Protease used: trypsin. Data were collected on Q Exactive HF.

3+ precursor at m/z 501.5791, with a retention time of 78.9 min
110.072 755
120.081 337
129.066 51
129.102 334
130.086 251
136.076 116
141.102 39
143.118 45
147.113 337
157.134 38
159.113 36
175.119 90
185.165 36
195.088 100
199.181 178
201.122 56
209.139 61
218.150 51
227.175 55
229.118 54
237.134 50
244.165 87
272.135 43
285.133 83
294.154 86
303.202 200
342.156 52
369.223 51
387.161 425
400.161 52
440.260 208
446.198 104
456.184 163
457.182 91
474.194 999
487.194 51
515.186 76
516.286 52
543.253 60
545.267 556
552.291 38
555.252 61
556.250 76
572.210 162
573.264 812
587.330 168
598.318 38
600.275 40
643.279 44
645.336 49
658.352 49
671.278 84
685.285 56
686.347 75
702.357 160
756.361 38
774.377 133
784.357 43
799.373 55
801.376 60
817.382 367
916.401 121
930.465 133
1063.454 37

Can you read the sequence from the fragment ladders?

The 3+ precursor ion, m/z 501.5791, has neutral mass 1501.715 Da.

The y ladder begins at 19.018 (water plus a proton) and is read from the C-terminus:
y1 147.113: +128.095 = K
y ion 303.202: +156.089 = maybe R, or G + V; order not shown
y ion 440.260: +137.058 = H
y ion 587.330: +147.070 = F
y ion 702.357: +115.027 = D
y ion 817.382: +115.025 = D
y ion 930.465: +113.083 = L/I
Difference between MH+ and the last y ion: 572.26 = unidentified residues

Beginning at a proton (1.007), read the b ions from the N-terminus:
b2 272.135: +271.128 = maybe D + R; order not shown
b3 387.161: +115.026 = D
b4 474.194: +87.033 = S
b5 573.264: +99.070 = V
b6 686.347: +113.083 = L/I
b7 801.376: +115.029 = D
b8 916.401: +115.025 = D

Putting the steps together: [271.128 Da]DSVLDDFH[156.089 Da]K. This is not a full sequence. Any L could be I.

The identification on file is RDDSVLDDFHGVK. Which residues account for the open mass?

271.128 = RD (calculated 271.128)
156.089 = GV (calculated 156.090)
The whole peptide comes to 1501.716 Da, against 1501.715 measured.

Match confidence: 99%
Ion assignments: 474.19 = b4, 573.26 = b5, 110.07 = imm H, 545.27 = a5, 387.16 = b3, 817.38 = y7, 147.11 = y1, 120.08 = imm F, 129.10 = y1-H2O, 130.09 = y1-NH3, 440.26 = y4, 303.20 = y3, 587.33 = y5, 456.18 = b4-H2O, 702.36 = y6, 930.47 = y8, 916.40 = b8, 446.20 = a4, 195.09 = internal HG, 457.18 = internal DFHG, 294.15 = internal HGV, 285.13 = internal FH, 515.19 = internal DDFH, 686.35 = b6, 555.25 = b5-H2O, 801.38 = b7, 201.12 = internal LD-CO, 799.37 = y7-H2O, 229.12 = internal LD, 400.16 = internal DFH, 342.16 = internal FHG, 658.35 = a6, 272.14 = b2